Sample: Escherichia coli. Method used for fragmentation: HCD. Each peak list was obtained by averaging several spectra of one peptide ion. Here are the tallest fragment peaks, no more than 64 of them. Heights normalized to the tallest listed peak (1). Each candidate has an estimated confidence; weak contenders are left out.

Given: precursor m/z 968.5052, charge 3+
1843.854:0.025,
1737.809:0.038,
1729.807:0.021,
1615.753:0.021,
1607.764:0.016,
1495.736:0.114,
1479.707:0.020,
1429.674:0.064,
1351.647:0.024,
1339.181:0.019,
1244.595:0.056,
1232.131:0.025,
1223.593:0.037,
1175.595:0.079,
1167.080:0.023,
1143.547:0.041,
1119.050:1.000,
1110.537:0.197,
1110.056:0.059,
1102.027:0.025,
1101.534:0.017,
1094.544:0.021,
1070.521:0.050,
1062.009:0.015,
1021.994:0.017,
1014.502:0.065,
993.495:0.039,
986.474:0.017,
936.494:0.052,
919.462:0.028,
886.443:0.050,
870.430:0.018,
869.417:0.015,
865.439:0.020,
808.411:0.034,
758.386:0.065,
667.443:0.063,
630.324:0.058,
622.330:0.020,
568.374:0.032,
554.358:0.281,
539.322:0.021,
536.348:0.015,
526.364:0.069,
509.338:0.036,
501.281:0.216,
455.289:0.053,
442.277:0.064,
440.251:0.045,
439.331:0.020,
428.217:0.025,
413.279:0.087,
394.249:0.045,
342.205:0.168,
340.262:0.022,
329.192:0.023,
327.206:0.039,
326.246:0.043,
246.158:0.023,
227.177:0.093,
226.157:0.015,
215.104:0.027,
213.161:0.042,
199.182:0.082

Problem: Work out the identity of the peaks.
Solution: [(199.182, "a2"), (213.161, "VL internal"), (215.104, "DV internal"), (227.177, "b2"), (246.158, "y2"), (326.246, "VLI internal"), (342.205, "b3"), (394.249, "PPAK internal"), (501.281, "y5"), (526.364, "a5"), (536.348, "b5-H2O"), (554.358, "b5"), (622.330, "PPAKNN internal"), (630.324, "y6"), (667.443, "b6"), (758.386, "y7"), (869.417, "y8-NH3"), (886.443, "y8"), (986.474, "y17++"), (1014.502, "y9"), (1021.994, "y18++"), (1062.009, "y19-NH3++"), (1070.521, "y19++"), (1110.537, "y20-NH3++"), (1119.050, "y20++"), (1143.547, "y10"), (1167.080, "y21-NH3++"), (1175.595, "y21++"), (1232.131, "y22++"), (1244.595, "y11"), (1339.181, "y24++"), (1429.674, "y13"), (1615.753, "y14"), (1729.807, "y15"), (1843.854, "y16")]

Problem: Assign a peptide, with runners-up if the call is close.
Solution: ILDVLIPPAKNNWGQTEQQQEPSAAR [very strong, 99%]

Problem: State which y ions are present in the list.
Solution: y2, y5, y6, y7, y8, y9, y10, y11, y13, y14, y15, y16, y17, y18, y19, y20, y21, y22 and y24.